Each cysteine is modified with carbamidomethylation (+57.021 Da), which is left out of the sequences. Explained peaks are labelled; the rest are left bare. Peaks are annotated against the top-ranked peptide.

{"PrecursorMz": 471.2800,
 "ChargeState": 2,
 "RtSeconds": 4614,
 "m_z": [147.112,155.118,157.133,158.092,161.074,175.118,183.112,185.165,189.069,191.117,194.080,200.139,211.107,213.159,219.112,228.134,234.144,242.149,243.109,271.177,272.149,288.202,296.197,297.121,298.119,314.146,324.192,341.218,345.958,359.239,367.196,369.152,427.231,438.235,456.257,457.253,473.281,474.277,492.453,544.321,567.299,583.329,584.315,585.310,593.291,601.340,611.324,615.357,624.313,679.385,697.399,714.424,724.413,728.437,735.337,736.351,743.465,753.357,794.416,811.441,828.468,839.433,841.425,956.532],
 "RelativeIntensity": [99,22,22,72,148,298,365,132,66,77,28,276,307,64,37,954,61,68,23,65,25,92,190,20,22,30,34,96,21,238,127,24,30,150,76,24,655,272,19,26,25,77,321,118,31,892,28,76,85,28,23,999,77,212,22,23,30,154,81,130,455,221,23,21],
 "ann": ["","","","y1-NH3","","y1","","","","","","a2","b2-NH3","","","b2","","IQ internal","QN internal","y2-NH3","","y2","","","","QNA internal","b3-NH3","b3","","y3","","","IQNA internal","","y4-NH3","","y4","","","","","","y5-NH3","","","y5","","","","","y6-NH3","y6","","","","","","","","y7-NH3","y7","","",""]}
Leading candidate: LNIQNALR
Reliability: 99%
Chemical formula: C40H72N14O12; Calculated mass: 940.5454 Da; Mass error: +0.0 ppm; Share of listed intensity explained: 65%; Cleavages seen: 7 of 7; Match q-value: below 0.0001; Measured neutral mass: 940.545 Da; Residues the ladder does not order: none

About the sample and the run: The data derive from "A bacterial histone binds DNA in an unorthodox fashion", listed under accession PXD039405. The sample: organism: Bdellovibrio bacteriovorus; material: cells; extract: whole cell extract; method: Q Exactive, HCD, 120 min gradient. The protease here was trypsin. The experiment used HCD for fragmentation.